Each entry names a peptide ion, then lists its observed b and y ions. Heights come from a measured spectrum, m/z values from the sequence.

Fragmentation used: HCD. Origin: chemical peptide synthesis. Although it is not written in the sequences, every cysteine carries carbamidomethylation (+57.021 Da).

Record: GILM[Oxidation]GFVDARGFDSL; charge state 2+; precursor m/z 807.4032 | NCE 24
132.10 | 2 [y1]
171.11 | 17 [b2]
219.13 | 11 [y2]
284.20 | 45 [b3]
334.16 | 8 [y3]
431.23 | 43 [b4]
481.23 | 1 [y4]
488.25 | 10 [b5]
538.25 | 6 [y5]
538.78 | 1 [b10++]
635.32 | 25 [b6]
640.83 | 4 [b12++]
665.81 | 44 [y12++]
694.35 | 15 [y6]
698.34 | 20 [b13++]
722.35 | 100 [y13++]
734.39 | 18 [b7]
741.86 | 16 [b14++]
765.39 | 29 [y7]
778.89 | 2 [y14++]
849.42 | 6 [b8]
880.42 | 62 [y8]
920.45 | 3 [b9]
979.48 | 65 [y9]
1076.56 | 10 [b10]
1126.55 | 22 [y10]
1133.58 | 3 [b11]
1183.57 | 98 [y11]
1280.65 | 10 [b12]
1330.61 | 33 [y12]
1395.67 | 5 [b13]
1443.69 | 6 [y13]

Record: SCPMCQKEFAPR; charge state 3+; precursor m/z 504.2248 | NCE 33
175.12 | 7 [y1]
248.07 | 25 [b2]
272.17 | 11 [y2]
343.21 | 9 [y3]
374.21 | 3 [y6++]
490.28 | 17 [y4]
518.26 | 27 [y8++]
583.78 | 26 [y9++]
619.32 | 18 [y5]
632.30 | 100 [y10++]
747.41 | 15 [y6]
875.47 | 12 [y7]
1035.50 | 20 [y8]
1166.54 | 6 [y9]

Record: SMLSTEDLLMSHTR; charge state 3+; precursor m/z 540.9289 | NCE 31
175.12 | 34 [y1]
207.12 | 4 [y3++]
219.08 | 81 [b2]
276.17 | 14 [y2]
316.15 | 4 [y5++]
332.16 | 7 [b3]
413.23 | 22 [y3]
429.24 | 6 [y7++]
486.75 | 17 [y8++]
500.26 | 73 [y4]
551.27 | 13 [y9++]
601.80 | 41 [y10++]
631.30 | 95 [y5]
645.31 | 100 [y11++]
701.85 | 75 [y12++]
744.38 | 86 [y6]
857.47 | 34 [y7]
972.49 | 45 [y8]
1101.54 | 23 [y9]
1202.58 | 12 [y10]
1289.62 | 5 [y11]

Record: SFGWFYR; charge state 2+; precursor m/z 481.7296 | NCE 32
175.12 | 9 [y1]
235.11 | 10 [b2]
292.13 | 3 [b3]
336.17 | 1 [y4++]
338.18 | 5 [y2]
438.21 | 1 [y6++]
478.21 | 1 [b4]
485.25 | 22 [y3]
671.33 | 14 [y4]
728.35 | 100 [y5]
875.42 | 2 [y6]

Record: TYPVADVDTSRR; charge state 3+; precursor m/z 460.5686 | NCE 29
175.12 | 3 [y1]
260.15 | 4 [y4++]
265.12 | 6 [b2]
367.20 | 8 [y6++]
424.71 | 2 [y7++]
460.23 | 30 [y8++]
461.24 | 9 [b4]
509.77 | 12 [y9++]
519.30 | 3 [y4]
558.29 | 100 [y10++]
634.33 | 1 [y5]
639.83 | 1 [y11++]
733.40 | 1 [y6]
919.46 | 1 [y8]

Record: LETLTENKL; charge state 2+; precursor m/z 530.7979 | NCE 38
132.10 | 6 [y1]
243.13 | 100 [b2]
260.20 | 34 [y2]
302.67 | 1 [y5++]
344.18 | 26 [b3]
374.24 | 42 [y3]
503.28 | 16 [y4]
558.31 | 1 [b5]
604.33 | 55 [y5]
687.36 | 5 [b6]
717.41 | 15 [y6]
818.46 | 36 [y7]
929.49 | 9 [b8]
947.50 | 11 [y8]

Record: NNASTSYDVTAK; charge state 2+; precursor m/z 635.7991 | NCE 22
147.11 | 4 [y1]
218.15 | 6 [y2]
229.09 | 100 [b2]
300.13 | 84 [b3]
319.20 | 16 [y3]
387.16 | 21 [b4]
418.27 | 5 [y4]
442.72 | 1 [y8++]
486.24 | 1 [y9++]
488.21 | 2 [b5]
521.76 | 2 [y10++]
533.29 | 9 [y5]
575.24 | 3 [b6]
578.78 | 9 [y11++]
696.36 | 19 [y6]
738.31 | 1 [b7]
783.39 | 34 [y7]
853.33 | 1 [b8]
884.44 | 45 [y8]
952.40 | 2 [b9]
971.47 | 96 [y9]
1042.51 | 53 [y10]
1053.45 | 1 [b10]
1124.49 | 1 [b11]
1156.55 | 1 [y11]

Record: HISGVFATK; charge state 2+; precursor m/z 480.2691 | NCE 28
147.11 | 24 [y1]
248.16 | 24 [y2]
251.15 | 67 [b2]
319.20 | 12 [y3]
321.17 | 2 [b6++]
338.18 | 3 [b3]
356.69 | 2 [b7++]
395.20 | 2 [b4]
407.22 | 1 [b8++]
411.74 | 1 [y8++]
466.27 | 14 [y4]
494.27 | 14 [b5]
565.33 | 1 [y5]
622.36 | 6 [y6]
641.34 | 15 [b6]
709.39 | 100 [y7]
712.38 | 16 [b7]
813.43 | 5 [b8]
822.47 | 30 [y8]

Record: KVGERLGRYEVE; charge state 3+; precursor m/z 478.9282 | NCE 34
148.06 | 6 [y1]
228.17 | 1 [b2]
247.13 | 2 [y2]
285.67 | 1 [b5++]
370.72 | 1 [b7++]
448.77 | 1 [b8++]
511.27 | 4 [y8++]
530.31 | 1 [b9++]
539.23 | 1 [y4]
575.80 | 1 [y9++]
594.83 | 3 [b10++]
604.31 | 62 [y10++]
644.36 | 1 [b11++]
653.84 | 100 [y11++]
695.34 | 1 [y5]
752.36 | 1 [y6]
865.44 | 2 [y7]

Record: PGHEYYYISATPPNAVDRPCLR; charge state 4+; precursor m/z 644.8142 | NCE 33
155.08 | 5 [b2]
175.12 | 14 [y1]
288.20 | 2 [y2]
292.14 | 4 [b3]
351.20 | 7 [y5++]
374.16 | 4 [b6++]
399.88 | 3 [y10+++]
421.18 | 10 [b4]
432.23 | 27 [y11+++]
455.69 | 8 [b7++]
493.76 | 2 [y8++]
545.29 | 7 [y4]
550.79 | 4 [y9++]
555.75 | 3 [b9++]
584.25 | 13 [b5]
599.31 | 35 [y10++]
647.84 | 100 [y11++]
698.36 | 31 [y12++]
701.39 | 13 [y5]
733.88 | 23 [y13++]
747.31 | 26 [b6]
777.40 | 80 [y14++]
833.94 | 10 [y15++]
910.37 | 34 [b7]
1023.46 | 5 [b8]